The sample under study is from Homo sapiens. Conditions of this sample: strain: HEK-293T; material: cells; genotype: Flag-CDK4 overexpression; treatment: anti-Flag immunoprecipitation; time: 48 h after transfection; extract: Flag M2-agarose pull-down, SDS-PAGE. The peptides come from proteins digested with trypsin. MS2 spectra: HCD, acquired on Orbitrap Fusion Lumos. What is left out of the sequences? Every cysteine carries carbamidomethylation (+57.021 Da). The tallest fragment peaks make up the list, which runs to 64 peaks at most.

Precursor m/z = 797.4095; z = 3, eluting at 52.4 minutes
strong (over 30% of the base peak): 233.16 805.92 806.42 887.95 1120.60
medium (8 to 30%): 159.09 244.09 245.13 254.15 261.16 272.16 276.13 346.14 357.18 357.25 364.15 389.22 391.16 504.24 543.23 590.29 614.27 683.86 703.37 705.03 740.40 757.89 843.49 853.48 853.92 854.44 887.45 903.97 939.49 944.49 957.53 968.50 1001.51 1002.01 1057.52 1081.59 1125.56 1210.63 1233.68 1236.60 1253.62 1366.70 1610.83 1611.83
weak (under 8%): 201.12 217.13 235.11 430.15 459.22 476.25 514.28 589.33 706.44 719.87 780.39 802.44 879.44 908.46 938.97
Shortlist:
#1 LFQDLYPFIQGEHVLNSQNK (99%)
Mods: none
Precursor error: +0.0 ppm
Backbone bonds with an ion: 14 of 19
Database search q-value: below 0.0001
Observed mass: 2389.207 Da
Order not shown by the fragments: L1-F2, P7-F8, G11-E12, Q18-K20
Assigned peaks: 233.16 [a2] | 261.16 [b2] | 357.18 [int QDL] | 389.22 [b3] | 391.16 [int FQD] | 459.22 [y4-NH3] | 476.25 [y4] | 504.24 [b4] | 590.29 [y5] | 683.86 [y12++] | 703.37 [y6] | 780.39 [b6] | 802.44 [y7] | 805.92 [y14++] | 806.42 [y14++ iso1] | 887.45 [y15++] | 887.95 [y15++ iso1] | 939.49 [y8] | 1001.51 [b17++] | 1002.01 [b17++ iso1] | 1125.56 [y10] | 1236.60 [y11-NH3] | 1253.62 [y11] | 1366.70 [y12] | 1610.83 [y14] | 1611.83 [y14 iso1]